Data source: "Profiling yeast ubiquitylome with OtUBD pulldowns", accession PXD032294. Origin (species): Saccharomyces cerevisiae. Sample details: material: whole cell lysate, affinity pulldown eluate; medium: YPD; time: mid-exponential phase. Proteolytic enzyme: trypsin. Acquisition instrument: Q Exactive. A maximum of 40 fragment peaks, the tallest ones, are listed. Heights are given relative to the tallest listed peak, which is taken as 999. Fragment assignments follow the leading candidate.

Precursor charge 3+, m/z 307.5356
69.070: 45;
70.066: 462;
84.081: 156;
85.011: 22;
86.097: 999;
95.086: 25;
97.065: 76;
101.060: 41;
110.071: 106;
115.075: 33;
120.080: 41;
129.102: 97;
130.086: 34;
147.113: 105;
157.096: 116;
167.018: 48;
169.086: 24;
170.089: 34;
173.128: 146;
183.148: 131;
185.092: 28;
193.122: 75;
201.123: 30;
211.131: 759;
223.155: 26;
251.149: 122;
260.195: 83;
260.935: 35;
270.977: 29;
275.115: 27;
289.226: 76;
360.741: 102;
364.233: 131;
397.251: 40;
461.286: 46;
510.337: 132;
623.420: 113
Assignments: imm. L/I = 86.10, imm. P = 70.07, imm. K-NH3 = 84.08, a2 = 173.13, y4 = 510.34, int(LLH) = 364.23, int(LH) = 251.15, int(SP-CO) = 157.10, y5 = 623.42, imm. H = 110.07, y1 = 147.11, y6++ = 360.74, y1-H2O = 129.10, y2 = 260.20, int(PLLH) = 461.29, y3 = 397.25, y1-NH3 = 130.09, b2 = 201.12, int(SP) = 185.09, int(LH-CO) = 223.16
Peptide: ISPLLHIK - confident, 99%
Formula: C44H77N11O10
Calculated mass: 919.5855 Da
Protein: Exportin-T (LOS1, P33418)
Organism: Saccharomyces cerevisiae
Measured neutral mass: 919.585 Da